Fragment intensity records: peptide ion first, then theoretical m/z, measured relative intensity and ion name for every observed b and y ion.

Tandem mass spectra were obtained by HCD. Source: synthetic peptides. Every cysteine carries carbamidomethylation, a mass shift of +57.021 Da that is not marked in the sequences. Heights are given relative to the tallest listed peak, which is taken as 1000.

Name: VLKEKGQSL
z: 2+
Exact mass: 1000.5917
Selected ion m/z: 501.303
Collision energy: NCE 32
- 132.102=75 "y1"
- 213.160=178 "b2"
- 219.134=196 "y2"
- 341.255=14 "b3"
- 347.193=12 "y3"
- 392.240=14 "b7++"
- 395.227=412 "y7++"
- 404.214=15 "y4"
- 435.756=30 "b8++"
- 451.769=388 "y8++"
- 470.297=52 "b4"
- 532.309=178 "y5"
- 598.392=17 "b5"
- 655.414=13 "b6"
- 661.352=375 "y6"
- 783.472=53 "b7"
- 789.446=1000 "y7"
- 870.504=24 "b8"
- 902.531=185 "y8"

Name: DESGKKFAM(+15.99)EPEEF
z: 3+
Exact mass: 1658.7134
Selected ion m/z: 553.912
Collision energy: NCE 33
- 166.086=1000 "y1"
- 245.077=225 "b2"
- 295.129=15 "y2"
- 332.109=37 "b3"
- 389.130=6 "b4"
- 505.734=11 "b9++"
- 517.225=8 "b5"
- 570.255=118 "b10++"
- 618.782=71 "b11++"
- 645.320=13 "b6"
- 683.303=128 "b12++"
- 747.824=56 "b13++"
- 792.389=14 "b7"
- 863.426=15 "b8"
- 1010.461=13 "b9"
- 1139.504=31 "b10"

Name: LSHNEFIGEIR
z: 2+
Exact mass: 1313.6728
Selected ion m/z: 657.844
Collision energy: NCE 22
- 175.119=33 "y1"
- 201.123=8 "b2"
- 288.203=138 "y2"
- 338.182=120 "b3"
- 417.246=12 "y3"
- 452.225=64 "b4"
- 474.267=111 "y4"
- 557.786=1000 "y9++"
- 581.268=83 "b5"
- 587.351=57 "y5"
- 601.302=242 "y10++"
- 728.336=51 "b6"
- 734.420=113 "y6"
- 841.420=74 "b7"
- 863.462=94 "y7"
- 898.442=12 "b8"
- 977.505=189 "y8"
- 1027.484=70 "b9"
- 1114.564=14 "y9"
- 1140.568=19 "b10"

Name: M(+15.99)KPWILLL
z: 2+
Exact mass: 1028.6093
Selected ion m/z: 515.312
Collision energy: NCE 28
- 132.102=174 "y1"
- 245.186=417 "y2"
- 276.138=59 "b2"
- 336.681=51 "b5++"
- 358.270=21 "y3"
- 393.223=146 "b6++"
- 449.765=44 "b7++"
- 559.270=49 "b4"
- 672.354=552 "b5"
- 754.486=18 "y6"
- 785.438=1000 "b6"
- 898.522=164 "b7"

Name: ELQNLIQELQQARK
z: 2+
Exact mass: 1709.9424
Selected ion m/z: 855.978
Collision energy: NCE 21
- 147.113=194 "y1"
- 485.235=127 "b4"
- 502.310=239 "y4"
- 598.320=281 "b5"
- 630.368=228 "y5"
- 670.886=138 "y11++"
- 711.404=214 "b6"
- 734.915=611 "y12++"
- 743.452=204 "y6"
- 782.926=284 "b13++"
- 791.457=137 "y13++"
- 872.495=214 "y7"
- 1000.553=1000 "y8"
- 1113.637=595 "y9"

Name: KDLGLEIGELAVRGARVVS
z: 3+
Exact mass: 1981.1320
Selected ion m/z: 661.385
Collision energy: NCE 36
- 106.050=15 "y1"
- 205.118=19 "y2"
- 244.129=281 "b2"
- 357.213=190 "b3"
- 372.727=7 "y7++"
- 414.235=67 "b4"
- 422.262=14 "y8++"
- 457.780=24 "y9++"
- 460.288=9 "y4"
- 514.322=256 "y10++"
- 527.319=80 "b5"
- 531.325=9 "y5"
- 578.844=22 "y11++"
- 588.346=89 "y6"
- 607.354=355 "y12++"
- 663.896=490 "y13++"
- 697.904=22 "b13++"
- 728.418=655 "y14++"
- 761.933=13 "b15++"
- 769.445=29 "b7"
- 784.960=273 "y15++"
- 813.470=1000 "y16++"
- 870.012=879 "y17++"
- 927.526=859 "y18++"
- 955.509=22 "b9"

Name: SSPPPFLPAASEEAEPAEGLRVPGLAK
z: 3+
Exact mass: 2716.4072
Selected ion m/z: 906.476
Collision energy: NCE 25
- 147.113=57 "y1"
- 218.150=33 "y2"
- 272.124=146 "b3"
- 369.177=59 "b4"
- 455.795=46 "y9++"
- 485.308=102 "y5"
- 604.362=192 "y12++"
- 613.298=77 "b6"
- 668.883=17 "y13++"
- 704.401=48 "y14++"
- 726.382=450 "b7"
- 833.444=32 "y16++"
- 894.472=59 "b9"
- 910.583=24 "y9"
- 912.479=40 "y18++"
- 947.997=29 "y19++"
- 996.523=1000 "y20++"
- 1053.066=141 "y21++"
- 1126.600=54 "y22++"
- 1175.126=290 "y23++"
- 1207.716=121 "y12"
- 1223.652=244 "y24++"
- 1510.706=35 "b15"